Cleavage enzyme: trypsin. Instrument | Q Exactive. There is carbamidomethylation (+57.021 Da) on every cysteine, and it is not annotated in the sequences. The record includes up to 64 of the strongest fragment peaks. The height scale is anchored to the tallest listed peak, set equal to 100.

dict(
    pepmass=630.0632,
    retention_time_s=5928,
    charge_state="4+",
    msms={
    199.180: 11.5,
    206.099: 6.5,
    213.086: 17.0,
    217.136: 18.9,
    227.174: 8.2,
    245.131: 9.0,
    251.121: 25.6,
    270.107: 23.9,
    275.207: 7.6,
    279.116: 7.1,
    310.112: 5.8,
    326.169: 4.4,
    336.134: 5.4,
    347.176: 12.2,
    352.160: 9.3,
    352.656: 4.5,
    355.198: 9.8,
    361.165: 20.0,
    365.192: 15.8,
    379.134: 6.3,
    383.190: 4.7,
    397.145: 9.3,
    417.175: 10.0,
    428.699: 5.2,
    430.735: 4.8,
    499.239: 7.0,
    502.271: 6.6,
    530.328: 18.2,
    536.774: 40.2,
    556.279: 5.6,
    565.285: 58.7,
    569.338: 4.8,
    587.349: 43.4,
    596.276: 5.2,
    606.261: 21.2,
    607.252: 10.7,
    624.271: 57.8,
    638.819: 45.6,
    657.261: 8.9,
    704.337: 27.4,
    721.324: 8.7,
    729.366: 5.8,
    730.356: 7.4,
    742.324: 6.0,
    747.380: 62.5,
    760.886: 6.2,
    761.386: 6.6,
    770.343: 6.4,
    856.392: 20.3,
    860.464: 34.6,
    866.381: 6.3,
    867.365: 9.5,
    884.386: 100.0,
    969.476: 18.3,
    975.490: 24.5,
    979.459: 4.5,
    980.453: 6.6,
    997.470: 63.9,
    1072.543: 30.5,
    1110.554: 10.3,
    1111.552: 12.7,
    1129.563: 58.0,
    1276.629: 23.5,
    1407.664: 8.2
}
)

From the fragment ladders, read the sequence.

The precursor is at m/z 630.0632, its charge is 4+, and its neutral mass is 2516.224 Da.

y ladder (C-terminus first), start = water + proton (19.018):
y2 275.207: +256.189 = tentatively K + K
y(n) 530.328: +255.121 = a gap, left open
y(n) 587.349: +57.021 = G
y(n) 747.380: +160.031 = C(+57.02)
y(n) 860.464: +113.084 = L/I
y(n) 975.490: +115.026 = D
y(n) 1072.543: +97.053 = P
y(n) 1129.563: +57.020 = G
y(n) 1276.629: +147.066 = F
y(n) 1407.664: +131.035 = M
Taking the last y ion from MH+ leaves 1109.57 = a gap, left open

The b ladder begins at 1.007 (a proton) and is read from the N-terminus:
b(n) 365.192: +364.185 = a gap, left open
b(n) 624.271: +259.079 = a gap, left open
b(n) 721.324: +97.053 = P
b(n) 884.386: +163.062 = Y
b(n) 997.470: +113.084 = L/I
b(n) 1110.554: +113.084 = L/I

So far the sequence reads <gap 364.185><gap 259.079>PYLLMFGPDLCG<gap 255.121><gap 256.189>, with masses in place of the unread parts. Leu and Ile weigh the same, so both are written L.

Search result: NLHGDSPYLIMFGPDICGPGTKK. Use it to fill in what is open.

The gap of 364.185 is NLH, calculated 364.186.
The gap of 259.079 is GDS, calculated 259.080.
The gap of 255.121 is PGT, calculated 255.122.
The gap of 256.189 is KK, calculated 256.190.
Its calculated mass is 2516.219 Da, and the precursor gives 2516.224.

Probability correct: 0.99
What each peak is: internal LI-CO (199.180) | internal PD (213.086) | internal IM-CO (217.136) | internal LI (227.174) | internal IM (245.131) | internal MF-CO (251.121) | internal GPD (270.107) | y(2) (275.207) | internal MF (279.116) | internal HGD (310.112) | internal PDI (326.169) | internal MFG (336.134) | b(7)-H2O++ (352.160) | b(7)-NH3++ (352.656) | b(7)++ (361.165) | b(3) (365.192) | internal GPDI (383.190) | internal HGDS (397.145) | internal FGPD (417.175) | y(8)++ (430.735) | b(9)++ (499.239) | y(5) (530.328) | y(10)++ (536.774) | y(11)-H2O++ (556.279) | y(11)++ (565.285) | y(6)-H2O (569.338) | y(6) (587.349) | a(6) (596.276) | b(6)-H2O (606.261) | b(6) (624.271) | y(12)++ (638.819) | y(13)++ (704.337) | b(7) (721.324) | y(7)-H2O (729.366) | y(7)-NH3 (730.356) | y(7) (747.380) | y(14)++ (760.886) | y(14)++ M+1 (761.386) | a(8) (856.392) | y(8) (860.464) | b(8)-H2O (866.381) | b(8)-NH3 (867.365) | b(8) (884.386) | a(9) (969.476) | y(9) (975.490) | b(9)-H2O (979.459) | b(9)-NH3 (980.453) | b(9) (997.470) | y(10) (1072.543) | b(10) (1110.554) | y(11)-H2O (1111.552) | y(11) (1129.563) | y(12) (1276.629) | y(13) (1407.664)